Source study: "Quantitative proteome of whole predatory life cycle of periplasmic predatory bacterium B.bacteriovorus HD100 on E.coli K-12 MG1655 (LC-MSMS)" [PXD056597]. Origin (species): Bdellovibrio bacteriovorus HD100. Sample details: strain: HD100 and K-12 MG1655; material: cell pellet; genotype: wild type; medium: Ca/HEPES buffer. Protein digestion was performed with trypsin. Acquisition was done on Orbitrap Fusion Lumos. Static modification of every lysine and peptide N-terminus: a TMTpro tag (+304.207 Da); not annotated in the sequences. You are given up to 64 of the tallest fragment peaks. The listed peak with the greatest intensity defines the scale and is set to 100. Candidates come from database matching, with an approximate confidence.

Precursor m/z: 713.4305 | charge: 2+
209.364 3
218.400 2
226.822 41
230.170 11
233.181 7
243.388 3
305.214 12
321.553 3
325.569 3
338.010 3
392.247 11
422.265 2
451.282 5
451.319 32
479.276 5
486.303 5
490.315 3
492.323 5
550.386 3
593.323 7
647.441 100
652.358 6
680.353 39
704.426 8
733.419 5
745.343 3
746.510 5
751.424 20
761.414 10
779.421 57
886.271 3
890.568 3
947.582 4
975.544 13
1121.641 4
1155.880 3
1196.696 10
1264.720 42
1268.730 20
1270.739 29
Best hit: SSGGSVPVK
P(correct): 99%
Calculated mass: 1424.8484 Da | Precursor error: -1.4 ppm | Explained intensity: 62% | Bonds covered: 8 of 8 | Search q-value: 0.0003 | Protein match: Uncharacterized protein (Bd3025, Q6MIX0) | Residues: 185-193 | Precursor neutral mass: 1424.846 Da | Stretches of unproven order: none
Peak annotations: 305.214 tag ion | 392.247 b1 | 451.282 a2 | 451.319 y1 | 479.276 b2 | 550.386 y2 | 593.323 b4 | 647.441 y3 | 652.358 a5 | 680.353 b5 | 704.426 p-H2O^2+ | 746.510 y4 | 751.424 a6 | 761.414 b6-H2O | 779.421 b6 | 890.568 y6 | 947.582 y7 | 975.544 b8